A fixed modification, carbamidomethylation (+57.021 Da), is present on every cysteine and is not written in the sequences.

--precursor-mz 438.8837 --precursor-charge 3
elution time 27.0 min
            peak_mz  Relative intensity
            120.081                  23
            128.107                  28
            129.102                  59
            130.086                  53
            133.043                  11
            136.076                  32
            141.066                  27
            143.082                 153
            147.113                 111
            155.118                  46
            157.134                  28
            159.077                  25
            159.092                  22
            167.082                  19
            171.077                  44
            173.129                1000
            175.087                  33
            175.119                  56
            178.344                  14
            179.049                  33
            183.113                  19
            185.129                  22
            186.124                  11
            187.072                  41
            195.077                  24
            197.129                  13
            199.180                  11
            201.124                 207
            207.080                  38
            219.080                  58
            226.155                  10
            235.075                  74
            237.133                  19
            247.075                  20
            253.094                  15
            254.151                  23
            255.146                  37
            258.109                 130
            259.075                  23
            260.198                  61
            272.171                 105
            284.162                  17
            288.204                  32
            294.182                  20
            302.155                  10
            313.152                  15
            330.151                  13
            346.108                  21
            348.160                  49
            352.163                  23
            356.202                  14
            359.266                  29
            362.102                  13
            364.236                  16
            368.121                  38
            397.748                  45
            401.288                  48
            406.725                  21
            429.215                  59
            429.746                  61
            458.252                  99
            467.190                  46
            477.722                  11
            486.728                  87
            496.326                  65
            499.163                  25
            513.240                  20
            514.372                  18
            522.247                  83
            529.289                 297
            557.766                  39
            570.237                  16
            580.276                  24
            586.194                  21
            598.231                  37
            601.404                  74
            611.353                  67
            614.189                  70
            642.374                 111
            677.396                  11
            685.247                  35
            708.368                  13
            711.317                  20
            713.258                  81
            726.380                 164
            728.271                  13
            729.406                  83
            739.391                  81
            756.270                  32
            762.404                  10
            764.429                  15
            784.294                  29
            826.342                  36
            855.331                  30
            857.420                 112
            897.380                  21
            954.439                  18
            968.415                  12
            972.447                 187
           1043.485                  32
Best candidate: SLAADMDDHVLK
P(correct): 99%
Modified residues: none
Bond coverage: 10 of 11
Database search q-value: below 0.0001
Source protein: MLP-like protein 328 (MLP328, Q9ZVF3)
Residues: 139-150
Protein's organism: Arabidopsis thaliana
Observed mass: 1313.629 Da
Stretches of unproven order: S1-L2
Peak identities: 147.113 [y1], 260.198 [y2], 359.266 [y3], 496.326 [y4], 611.353 [y5], 726.380 [y6], 857.420 [y7], 429.215 [y7²⁺], 972.447 [y8], 486.728 [y8²⁺], 1043.485 [y9], 522.247 [y9²⁺], 557.766 [y10²⁺], 201.124 [b2], 129.102 [y1-H2O], 130.086 [y1-NH3], 708.368 [y6-H2O], 954.439 [y8-H2O], 477.722 [y8-H2O²⁺], 513.240 [y9-H2O²⁺], 183.113 [b2-H2O], 254.151 [b3-H2O], 173.129 [a2], 143.082 [internal-AA], 157.134 [internal-LA-CO], 159.077 [internal-AD-CO], 185.129 [internal-LA], 187.072 [internal-AD], 219.080 [internal-DM-CO], 237.133 [internal-HV], 247.075 [internal-DM], 253.094 [internal-DH], 258.109 [internal-AAD], 352.163 [internal-DHV], 362.102 [internal-DMD], 368.121 [internal-DDH], 467.190 [internal-DDHV], 499.163 [internal-MDDH]
Probable second peptide in the scan: M(ox)SIAWPR/2 at m/z 438.72, with 175.119 [y1], 235.075 [b2], 272.171 [y2], 348.160 [b3], 458.252 [y3], 529.289 [y4], 642.374 [y5], 729.406 [y6]

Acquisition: Organism(s): Arabidopsis thaliana. Peptides were produced with trypsin as the protease. Fragmentation by HCD; spectra measured on Orbitrap Fusion Lumos.